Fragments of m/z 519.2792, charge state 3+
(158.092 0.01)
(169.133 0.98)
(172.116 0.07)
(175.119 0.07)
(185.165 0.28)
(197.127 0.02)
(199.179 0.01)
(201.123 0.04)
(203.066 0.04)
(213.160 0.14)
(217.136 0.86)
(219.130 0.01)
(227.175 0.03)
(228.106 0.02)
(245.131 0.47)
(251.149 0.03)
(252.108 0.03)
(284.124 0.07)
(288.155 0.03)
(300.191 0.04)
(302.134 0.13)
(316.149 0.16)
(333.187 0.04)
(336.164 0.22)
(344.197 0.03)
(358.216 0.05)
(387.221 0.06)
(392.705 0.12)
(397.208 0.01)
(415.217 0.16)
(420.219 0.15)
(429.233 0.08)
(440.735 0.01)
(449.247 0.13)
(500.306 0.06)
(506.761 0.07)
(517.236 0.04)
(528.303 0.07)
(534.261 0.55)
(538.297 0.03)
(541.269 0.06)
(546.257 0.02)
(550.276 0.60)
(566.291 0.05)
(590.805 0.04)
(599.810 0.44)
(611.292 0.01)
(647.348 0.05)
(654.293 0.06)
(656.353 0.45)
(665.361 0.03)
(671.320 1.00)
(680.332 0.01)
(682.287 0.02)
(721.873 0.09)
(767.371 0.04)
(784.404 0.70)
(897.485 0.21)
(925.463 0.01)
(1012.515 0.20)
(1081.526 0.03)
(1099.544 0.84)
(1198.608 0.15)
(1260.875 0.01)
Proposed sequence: LMLVSDILHNSSAR
Reliability: 70%
Runners-up: LMLVSDIIHNSSAR [30%]
The I/L forms fit the peaks equally well.
Neutral mass: 1554.816 Da
Assignments under the best match:
y1: 175.119
y3: 333.187
y4: 420.219
y5: 534.261
y6: 671.320
y6^2+: 336.164
y7: 784.404
y7^2+: 392.705
y8: 897.485
y8^2+: 449.247
y9: 1012.515
y9^2+: 506.761
y10: 1099.544
y10^2+: 550.276
y11: 1198.608
y11^2+: 599.810
y12^2+: 656.353
y13^2+: 721.873
b2: 245.131
b3: 358.216
y1-17: 158.092
y5-17: 517.236
y6-17: 654.293
y7-17: 767.371
y8-17^2+: 440.735
y10-18: 1081.526
y10-18^2+: 541.269
y11-18^2+: 590.805
y12-18^2+: 647.348
a2: 217.136
internal LV-28: 185.165
internal IL-28: 199.179
internal SD: 203.066
internal LV: 213.160
internal IL: 227.175
internal LH: 251.149
internal HN: 252.108
internal VSD-18: 284.124
internal LVS: 300.191
internal VSD: 302.134
internal SDI: 316.149
internal MLV: 344.197
internal LVSD: 415.217
internal SDIL: 429.233

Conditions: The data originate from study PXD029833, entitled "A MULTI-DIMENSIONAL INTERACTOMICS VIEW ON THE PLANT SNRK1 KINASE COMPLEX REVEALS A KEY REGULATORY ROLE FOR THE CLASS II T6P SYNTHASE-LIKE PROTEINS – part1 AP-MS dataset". This sample is of Arabidopsis thaliana origin. For digestion, trypsin was used.